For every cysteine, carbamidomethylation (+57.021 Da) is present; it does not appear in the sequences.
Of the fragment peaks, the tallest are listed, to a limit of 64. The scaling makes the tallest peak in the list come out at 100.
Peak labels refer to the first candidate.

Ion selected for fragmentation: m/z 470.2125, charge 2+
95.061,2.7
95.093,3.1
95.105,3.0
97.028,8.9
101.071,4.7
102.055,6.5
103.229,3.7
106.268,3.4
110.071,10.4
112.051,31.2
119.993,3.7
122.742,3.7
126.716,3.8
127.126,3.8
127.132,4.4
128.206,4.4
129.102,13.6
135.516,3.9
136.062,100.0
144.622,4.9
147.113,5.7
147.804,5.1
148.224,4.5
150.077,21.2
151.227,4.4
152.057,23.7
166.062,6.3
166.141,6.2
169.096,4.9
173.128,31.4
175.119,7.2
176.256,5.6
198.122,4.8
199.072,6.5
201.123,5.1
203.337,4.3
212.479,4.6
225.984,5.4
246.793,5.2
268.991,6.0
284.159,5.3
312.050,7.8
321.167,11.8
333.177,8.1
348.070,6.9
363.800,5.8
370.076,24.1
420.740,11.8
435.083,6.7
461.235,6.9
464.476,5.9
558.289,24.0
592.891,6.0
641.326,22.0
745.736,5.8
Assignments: {"101.071": "immonium Q", "102.055": "immonium E", "129.102": "y1-H2O", "147.113": "y1", "173.128": "a2", "201.123": "b2", "284.159": "b3-H3PO4", "321.167": "y6-H3PO4++", "333.177": "y3", "461.235": "y4", "558.289": "y5", "641.326": "y6-H3PO4"}
Peptide: SLT(ph)PQGEK (99%)
Modified residues: phosphorylation on T3
Chemical formula: C36H63N10O17P
Calculated monoisotopic mass: 938.4110 Da
Precursor mass error: -0.6 ppm
Explained intensity: 26%
Observed mass: 938.410 Da

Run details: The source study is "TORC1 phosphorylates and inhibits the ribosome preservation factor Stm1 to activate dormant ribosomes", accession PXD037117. The study covers Saccharomyces cerevisiae and Homo sapiens. Instrument of acquisition: Orbitrap Fusion Lumos.